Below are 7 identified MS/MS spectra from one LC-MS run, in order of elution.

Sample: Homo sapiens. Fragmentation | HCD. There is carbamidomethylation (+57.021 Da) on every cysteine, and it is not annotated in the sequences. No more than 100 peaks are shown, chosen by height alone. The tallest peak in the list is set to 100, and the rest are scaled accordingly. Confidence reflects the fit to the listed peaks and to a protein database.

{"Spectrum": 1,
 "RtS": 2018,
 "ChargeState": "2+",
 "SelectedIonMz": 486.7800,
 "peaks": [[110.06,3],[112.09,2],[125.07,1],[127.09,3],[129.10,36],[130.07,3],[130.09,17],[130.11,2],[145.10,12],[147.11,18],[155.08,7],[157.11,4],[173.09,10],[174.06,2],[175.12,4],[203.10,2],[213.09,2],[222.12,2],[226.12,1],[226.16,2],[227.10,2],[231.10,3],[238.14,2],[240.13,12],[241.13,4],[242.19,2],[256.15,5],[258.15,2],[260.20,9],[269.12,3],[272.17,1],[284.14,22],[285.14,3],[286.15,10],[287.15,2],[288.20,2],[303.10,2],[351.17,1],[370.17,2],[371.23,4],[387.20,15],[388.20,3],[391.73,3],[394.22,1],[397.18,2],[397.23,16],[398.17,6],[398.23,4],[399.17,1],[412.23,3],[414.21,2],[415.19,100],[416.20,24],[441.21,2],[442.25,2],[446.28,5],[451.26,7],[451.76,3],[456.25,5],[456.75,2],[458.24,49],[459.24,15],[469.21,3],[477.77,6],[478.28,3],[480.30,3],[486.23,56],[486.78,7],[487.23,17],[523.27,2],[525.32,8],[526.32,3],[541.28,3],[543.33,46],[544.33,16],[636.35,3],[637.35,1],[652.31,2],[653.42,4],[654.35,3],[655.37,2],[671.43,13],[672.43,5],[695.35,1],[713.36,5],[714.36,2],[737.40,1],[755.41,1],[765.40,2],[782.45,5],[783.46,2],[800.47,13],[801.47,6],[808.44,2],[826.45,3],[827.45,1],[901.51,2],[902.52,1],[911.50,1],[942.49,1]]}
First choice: ATEKPWLK (99%)
Precursor neutral mass: 971.545 Da; Residues the ladder does not order: none
Peak identities: 147.11 (y1), 260.20 (y2), 446.28 (y3), 543.33 (y4), 671.43 (y5), 800.47 (y6), 901.51 (y7), 451.26 (y7²⁺), 173.09 (b2), 713.36 (b6), 826.45 (b7), 129.10 (y1-H2O), 130.09 (y1-NH3), 242.19 (y2-H2O), 525.32 (y4-H2O), 782.45 (y6-H2O), 391.73 (y6-H2O²⁺), 442.25 (y7-H2O²⁺), 155.08 (b2-H2O), 695.35 (b6-H2O), 808.44 (b7-H2O), 145.10 (a2), 477.77 (precursor-H2O²⁺), 486.78 (precursor²⁺), 397.23 (int PWL), 541.28 (int EKPW), 130.11 (y1-H2O iso1), 398.23 (int PWL iso1), 451.76 (y7²⁺ iso1), 478.28 (precursor-H2O²⁺ iso1), 526.32 (y4-H2O iso1), 544.33 (y4 iso1), 672.43 (y5 iso1), 714.36 (b6 iso1), 783.46 (y6-H2O iso1), 801.47 (y6 iso1), 827.45 (b7 iso1), 902.52 (y7 iso1)

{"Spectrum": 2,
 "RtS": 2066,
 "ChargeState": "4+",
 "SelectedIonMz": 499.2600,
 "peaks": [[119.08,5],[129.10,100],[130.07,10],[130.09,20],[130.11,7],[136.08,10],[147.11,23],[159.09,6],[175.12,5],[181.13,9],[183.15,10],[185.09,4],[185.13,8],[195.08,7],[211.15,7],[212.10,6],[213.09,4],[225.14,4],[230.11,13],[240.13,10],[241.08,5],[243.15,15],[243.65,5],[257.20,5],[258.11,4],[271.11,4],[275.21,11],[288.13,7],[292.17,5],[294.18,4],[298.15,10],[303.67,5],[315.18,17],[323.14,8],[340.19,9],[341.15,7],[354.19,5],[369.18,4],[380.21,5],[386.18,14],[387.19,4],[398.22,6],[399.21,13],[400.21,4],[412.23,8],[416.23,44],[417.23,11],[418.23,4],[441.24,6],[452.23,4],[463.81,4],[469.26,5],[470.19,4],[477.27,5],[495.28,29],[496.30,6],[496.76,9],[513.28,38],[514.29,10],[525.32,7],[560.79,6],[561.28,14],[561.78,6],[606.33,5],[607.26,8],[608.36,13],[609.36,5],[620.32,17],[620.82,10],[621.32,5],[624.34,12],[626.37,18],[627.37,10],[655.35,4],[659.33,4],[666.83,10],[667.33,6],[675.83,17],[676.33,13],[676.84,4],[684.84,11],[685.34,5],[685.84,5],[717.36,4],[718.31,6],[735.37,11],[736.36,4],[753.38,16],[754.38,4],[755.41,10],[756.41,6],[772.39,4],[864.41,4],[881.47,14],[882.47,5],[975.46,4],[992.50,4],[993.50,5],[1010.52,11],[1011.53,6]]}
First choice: KWTPLETQEKEEGYKK (99%)
Precursor neutral mass: 1993.011 Da; Residues the ladder does not order: K1-W2, T7-Q8, E12-Y14
Peak identities: 147.11 (y1), 275.21 (y2), 624.34 (y5), 753.38 (y6), 881.47 (y7), 1010.52 (y8), 620.32 (y10²⁺), 684.84 (y11²⁺), 315.18 (b2), 416.23 (b3), 513.28 (b4), 626.37 (b5), 755.41 (b6), 129.10 (y1-H2O), 130.09 (y1-NH3), 257.20 (y2-H2O), 606.33 (y5-H2O), 303.67 (y5-H2O²⁺), 735.37 (y6-H2O), 993.50 (y8-NH3), 496.76 (y8-H2O²⁺), 560.79 (y9-H2O²⁺), 561.28 (y9-NH3²⁺), 675.83 (y11-H2O²⁺), 298.15 (b2-NH3), 398.22 (b3-H2O), 399.21 (b3-NH3), 608.36 (b5-H2O), 183.15 (int PL-CO), 211.15 (int PL), 212.10 (int TQ-H2O), 230.11 (int TQ), 258.11 (int QE), 288.13 (int WT), 292.17 (int YK), 340.19 (int PLE), 369.18 (int EKE-H2O), 387.19 (int EKE), 441.24 (int TPLE), 136.08 (immonium Y), 159.09 (immonium W), 130.11 (y1-H2O iso1), 400.21 (b3-NH3 iso1), 417.23 (b3 iso1), 418.23 (b3 iso2), 514.29 (b4 iso1), 561.78 (y9-NH3²⁺ iso1), 620.82 (y10²⁺ iso1), 621.32 (y10²⁺ iso2), 627.37 (b5 iso1), 676.33 (y11-H2O²⁺ iso1), 676.84 (y11-H2O²⁺ iso2), 685.34 (y11²⁺ iso1), 685.84 (y11²⁺ iso2), 754.38 (y6 iso1), 756.41 (b6 iso1), 882.47 (y7 iso1), 1011.53 (y8 iso1)

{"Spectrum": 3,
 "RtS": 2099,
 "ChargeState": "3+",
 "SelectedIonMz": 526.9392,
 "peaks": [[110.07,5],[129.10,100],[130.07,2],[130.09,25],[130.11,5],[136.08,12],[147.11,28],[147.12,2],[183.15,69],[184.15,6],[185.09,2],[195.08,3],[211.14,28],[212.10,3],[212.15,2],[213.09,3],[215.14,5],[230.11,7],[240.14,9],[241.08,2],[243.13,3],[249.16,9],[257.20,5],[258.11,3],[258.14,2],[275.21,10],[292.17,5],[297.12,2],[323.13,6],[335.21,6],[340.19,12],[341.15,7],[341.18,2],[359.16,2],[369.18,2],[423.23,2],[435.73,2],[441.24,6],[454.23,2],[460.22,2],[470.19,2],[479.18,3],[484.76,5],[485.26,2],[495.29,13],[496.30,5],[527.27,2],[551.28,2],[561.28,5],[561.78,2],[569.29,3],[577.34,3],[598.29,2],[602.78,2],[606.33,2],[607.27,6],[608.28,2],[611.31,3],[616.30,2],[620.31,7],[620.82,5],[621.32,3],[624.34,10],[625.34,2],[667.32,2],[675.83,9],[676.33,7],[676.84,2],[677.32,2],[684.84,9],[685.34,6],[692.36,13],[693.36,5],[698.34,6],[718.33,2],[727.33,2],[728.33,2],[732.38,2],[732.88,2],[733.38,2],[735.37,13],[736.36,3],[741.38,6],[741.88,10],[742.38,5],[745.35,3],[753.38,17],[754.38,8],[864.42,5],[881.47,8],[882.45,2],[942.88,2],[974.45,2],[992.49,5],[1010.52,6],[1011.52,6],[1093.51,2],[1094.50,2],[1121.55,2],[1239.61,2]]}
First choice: PLETQEKEEGYKK (99%)
Precursor neutral mass: 1577.796 Da; Residues the ladder does not order: G10-Y11
Peak identities: 147.11 (y1), 275.21 (y2), 495.29 (y4), 624.34 (y5), 753.38 (y6), 881.47 (y7), 1010.52 (y8), 1239.61 (y10), 620.31 (y10²⁺), 684.84 (y11²⁺), 741.38 (y12²⁺), 211.14 (b2), 340.19 (b3), 441.24 (b4), 569.29 (b5), 698.34 (b6), 129.10 (y1-H2O), 130.09 (y1-NH3), 257.20 (y2-H2O), 606.33 (y5-H2O), 735.37 (y6-H2O), 736.36 (y6-NH3), 992.49 (y8-H2O), 1121.55 (y9-NH3), 561.28 (y9-NH3²⁺), 611.31 (y10-H2O²⁺), 675.83 (y11-H2O²⁺), 732.38 (y12-H2O²⁺), 423.23 (b4-H2O), 551.28 (b5-H2O), 183.15 (a2), 212.10 (int TQ-H2O), 215.14 (int LE-CO), 230.11 (int TQ), 240.14 (int EK-H2O), 243.13 (int LE), 258.11 (int QE), 258.14 (int EK), 292.17 (int YK), 341.15 (int ETQ-H2O), 359.16 (int ETQ), 479.18 (int EEGY), 136.08 (immonium Y), 130.11 (y1-H2O iso1), 184.15 (a2 iso1), 212.15 (b2 iso1), 496.30 (y4 iso1), 561.78 (y9-NH3²⁺ iso1), 620.82 (y10²⁺ iso1), 621.32 (y10²⁺ iso2), 625.34 (y5 iso1), 676.33 (y11-H2O²⁺ iso1), 685.34 (y11²⁺ iso1), 732.88 (y12-H2O²⁺ iso1), 733.38 (y12-H2O²⁺ iso2), 741.88 (y12²⁺ iso1), 742.38 (y12²⁺ iso2), 754.38 (y6 iso1), 1011.52 (y8 iso1)

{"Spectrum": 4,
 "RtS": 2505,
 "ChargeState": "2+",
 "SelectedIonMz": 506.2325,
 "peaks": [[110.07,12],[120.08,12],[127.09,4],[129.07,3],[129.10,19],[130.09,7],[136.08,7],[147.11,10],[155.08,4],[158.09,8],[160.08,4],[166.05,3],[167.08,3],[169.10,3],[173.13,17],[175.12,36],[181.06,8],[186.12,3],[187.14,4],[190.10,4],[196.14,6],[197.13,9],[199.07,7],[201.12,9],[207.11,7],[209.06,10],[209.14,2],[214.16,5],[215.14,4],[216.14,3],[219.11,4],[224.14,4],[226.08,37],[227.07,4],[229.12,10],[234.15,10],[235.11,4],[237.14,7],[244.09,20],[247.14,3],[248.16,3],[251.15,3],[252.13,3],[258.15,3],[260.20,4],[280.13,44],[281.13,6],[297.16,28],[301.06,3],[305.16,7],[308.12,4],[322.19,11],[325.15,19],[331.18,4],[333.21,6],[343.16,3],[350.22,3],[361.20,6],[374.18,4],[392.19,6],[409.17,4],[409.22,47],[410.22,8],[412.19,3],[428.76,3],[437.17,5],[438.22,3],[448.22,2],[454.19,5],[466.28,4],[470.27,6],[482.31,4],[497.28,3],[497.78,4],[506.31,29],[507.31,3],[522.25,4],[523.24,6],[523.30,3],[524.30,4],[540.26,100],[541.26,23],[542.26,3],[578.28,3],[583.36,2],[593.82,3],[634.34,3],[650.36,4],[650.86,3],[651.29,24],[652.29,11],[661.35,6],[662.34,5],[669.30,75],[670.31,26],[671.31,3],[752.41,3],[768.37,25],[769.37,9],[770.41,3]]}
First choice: ENVEMSFR (99%)
Precursor neutral mass: 1010.450 Da; Residues the ladder does not order: E1-N2
Peak identities: 175.12 (y1), 322.19 (y2), 409.22 (y3), 540.26 (y4), 669.30 (y5), 768.37 (y6), 244.09 (b2), 343.16 (b3), 158.09 (y1-NH3), 305.16 (y2-NH3), 392.19 (y3-NH3), 522.25 (y4-H2O), 523.24 (y4-NH3), 651.29 (y5-H2O), 226.08 (b2-H2O), 227.07 (b2-NH3), 325.15 (b3-H2O), 454.19 (b4-H2O), 201.12 (int VE-CO), 207.11 (int SF-CO), 229.12 (int VE), 235.11 (int SF), 120.08 (immonium F), 410.22 (y3 iso1), 541.26 (y4 iso1), 652.29 (y5-H2O iso1), 670.31 (y5 iso1), 671.31 (y5 iso2), 769.37 (y6 iso1)

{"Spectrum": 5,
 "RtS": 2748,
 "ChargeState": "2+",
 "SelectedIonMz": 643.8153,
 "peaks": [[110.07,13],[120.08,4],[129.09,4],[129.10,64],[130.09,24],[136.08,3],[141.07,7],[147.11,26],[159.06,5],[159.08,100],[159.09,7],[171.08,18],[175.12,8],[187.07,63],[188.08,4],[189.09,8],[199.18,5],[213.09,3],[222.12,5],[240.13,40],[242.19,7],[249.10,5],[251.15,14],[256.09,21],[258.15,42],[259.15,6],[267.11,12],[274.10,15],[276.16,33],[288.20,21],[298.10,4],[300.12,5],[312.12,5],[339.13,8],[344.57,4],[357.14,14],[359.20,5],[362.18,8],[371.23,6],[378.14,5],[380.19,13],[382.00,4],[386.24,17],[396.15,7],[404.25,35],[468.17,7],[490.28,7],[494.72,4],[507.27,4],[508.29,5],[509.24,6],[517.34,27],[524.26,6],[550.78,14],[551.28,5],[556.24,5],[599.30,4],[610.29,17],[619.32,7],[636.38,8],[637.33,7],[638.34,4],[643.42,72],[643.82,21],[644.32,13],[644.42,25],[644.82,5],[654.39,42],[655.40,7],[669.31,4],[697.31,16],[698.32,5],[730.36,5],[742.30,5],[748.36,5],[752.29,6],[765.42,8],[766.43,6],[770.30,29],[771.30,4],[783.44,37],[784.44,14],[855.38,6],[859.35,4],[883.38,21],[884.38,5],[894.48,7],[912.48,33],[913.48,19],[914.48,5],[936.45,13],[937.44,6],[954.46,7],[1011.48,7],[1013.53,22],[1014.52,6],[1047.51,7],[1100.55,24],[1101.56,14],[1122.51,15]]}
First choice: DASTEEHLKEK (99%)
Precursor neutral mass: 1285.616 Da; Residues the ladder does not order: D1-A2
Peak identities: 147.11 (y1), 276.16 (y2), 404.25 (y3), 517.34 (y4), 654.39 (y5), 783.44 (y6), 912.48 (y7), 1013.53 (y8), 1100.55 (y9), 550.78 (y9²⁺), 187.07 (b2), 274.10 (b3), 770.30 (b7), 883.38 (b8), 1011.48 (b9), 129.10 (y1-H2O), 130.09 (y1-NH3), 258.15 (y2-H2O), 386.24 (y3-H2O), 636.38 (y5-H2O), 765.42 (y6-H2O), 894.48 (y7-H2O), 256.09 (b3-H2O), 357.14 (b4-H2O), 752.29 (b7-H2O), 1122.51 (b10-H2O), 159.08 (a2), 742.30 (a7), 643.82 (precursor²⁺), 171.08 (int ST-H2O), 189.09 (int ST), 242.19 (int LK), 249.10 (int EH-H2O), 251.15 (int HL), 267.11 (int EH), 362.18 (int EHL-H2O), 371.23 (int LKE), 378.14 (int EEH-H2O), 380.19 (int EHL), 396.15 (int EEH), 508.29 (int EHLK), 509.24 (int EEHL), 110.07 (immonium H), 188.08 (b2 iso1), 259.15 (y2-H2O iso1), 551.28 (y9²⁺ iso1), 644.32 (precursor²⁺ iso1), 644.82 (precursor²⁺ iso2), 655.40 (y5 iso1), 766.43 (y6-H2O iso1), 771.30 (b7 iso1), 784.44 (y6 iso1), 884.38 (b8 iso1), 913.48 (y7 iso1), 914.48 (y7 iso2), 1014.52 (y8 iso1)

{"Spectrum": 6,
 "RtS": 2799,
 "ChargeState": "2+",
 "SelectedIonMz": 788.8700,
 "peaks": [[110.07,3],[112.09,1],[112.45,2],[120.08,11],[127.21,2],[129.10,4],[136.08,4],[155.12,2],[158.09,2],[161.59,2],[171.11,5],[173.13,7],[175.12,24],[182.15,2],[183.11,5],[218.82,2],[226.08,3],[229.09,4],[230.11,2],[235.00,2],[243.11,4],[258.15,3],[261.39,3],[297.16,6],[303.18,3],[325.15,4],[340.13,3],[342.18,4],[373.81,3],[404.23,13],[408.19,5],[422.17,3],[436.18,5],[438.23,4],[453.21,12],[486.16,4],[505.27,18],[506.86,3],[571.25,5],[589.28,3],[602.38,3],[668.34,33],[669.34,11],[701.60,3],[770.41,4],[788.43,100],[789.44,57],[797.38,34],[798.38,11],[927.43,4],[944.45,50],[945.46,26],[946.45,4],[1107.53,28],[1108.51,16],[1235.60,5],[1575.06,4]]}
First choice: LGGNQYFEYTTQR (90%)
Precursor neutral mass: 1575.725 Da; Residues the ladder does not order: L1-G2, G3-N4
Peak identities: 175.12 (y1), 303.18 (y2), 404.23 (y3), 505.27 (y4), 668.34 (y5), 797.38 (y6), 944.45 (y7), 1107.53 (y8), 171.11 (b2), 342.18 (b4), 158.09 (y1-NH3), 927.43 (y7-NH3), 325.15 (b4-NH3), 453.21 (b5-NH3), 229.09 (int GGN), 230.11 (int TQ), 243.11 (int NQ), 112.09 (immonium R-NH3), 120.08 (immonium F), 136.08 (immonium Y), 669.34 (y5 iso1), 798.38 (y6 iso1)

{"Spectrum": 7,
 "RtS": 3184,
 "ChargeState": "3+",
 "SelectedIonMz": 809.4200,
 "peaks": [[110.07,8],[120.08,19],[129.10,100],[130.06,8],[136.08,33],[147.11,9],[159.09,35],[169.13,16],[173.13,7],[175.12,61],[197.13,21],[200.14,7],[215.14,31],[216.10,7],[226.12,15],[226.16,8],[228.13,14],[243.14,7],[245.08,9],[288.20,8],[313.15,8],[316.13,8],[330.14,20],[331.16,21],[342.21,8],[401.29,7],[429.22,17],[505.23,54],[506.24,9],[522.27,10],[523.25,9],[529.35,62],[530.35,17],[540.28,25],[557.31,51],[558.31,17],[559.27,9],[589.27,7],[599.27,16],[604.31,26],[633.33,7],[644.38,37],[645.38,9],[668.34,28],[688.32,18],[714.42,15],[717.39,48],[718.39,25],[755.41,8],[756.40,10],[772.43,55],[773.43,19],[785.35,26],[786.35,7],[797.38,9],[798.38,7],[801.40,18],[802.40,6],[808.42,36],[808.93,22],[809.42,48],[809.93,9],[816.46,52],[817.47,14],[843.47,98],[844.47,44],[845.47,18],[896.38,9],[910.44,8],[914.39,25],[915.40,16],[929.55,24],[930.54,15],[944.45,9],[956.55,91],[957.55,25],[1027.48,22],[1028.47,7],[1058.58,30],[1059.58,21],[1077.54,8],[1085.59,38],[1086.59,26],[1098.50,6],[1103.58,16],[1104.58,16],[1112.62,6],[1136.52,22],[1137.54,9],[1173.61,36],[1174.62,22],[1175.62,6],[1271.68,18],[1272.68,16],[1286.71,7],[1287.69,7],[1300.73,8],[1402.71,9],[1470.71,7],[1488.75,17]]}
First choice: KNSQVPKDEEWELAQDQLIR (99%)
Precursor neutral mass: 2425.238 Da; Residues the ladder does not order: K1-N2, S3-V5, P6-E10
Peak identities: 175.12 (y1), 288.20 (y2), 401.29 (y3), 529.35 (y4), 644.38 (y5), 772.43 (y6), 843.47 (y7), 956.55 (y8), 1085.59 (y9), 1271.68 (y10), 243.14 (b2), 557.31 (b5), 1470.71 (b12), 755.41 (y6-NH3), 226.12 (b2-NH3), 313.15 (b3-NH3), 540.28 (b5-NH3), 1137.54 (b10-H2O), 809.42 (precursor³⁺), 330.14 (int NSQ), 429.22 (int WEL), 599.27 (int PKDEE), 785.35 (int PKDEEW), 159.09 (immonium W), 530.35 (y4 iso1), 558.31 (b5 iso1), 645.38 (y5 iso1), 786.35 (int PKDEEW iso1), 844.47 (y7 iso1), 845.47 (y7 iso2), 957.55 (y8 iso1), 1086.59 (y9 iso1), 1272.68 (y10 iso1)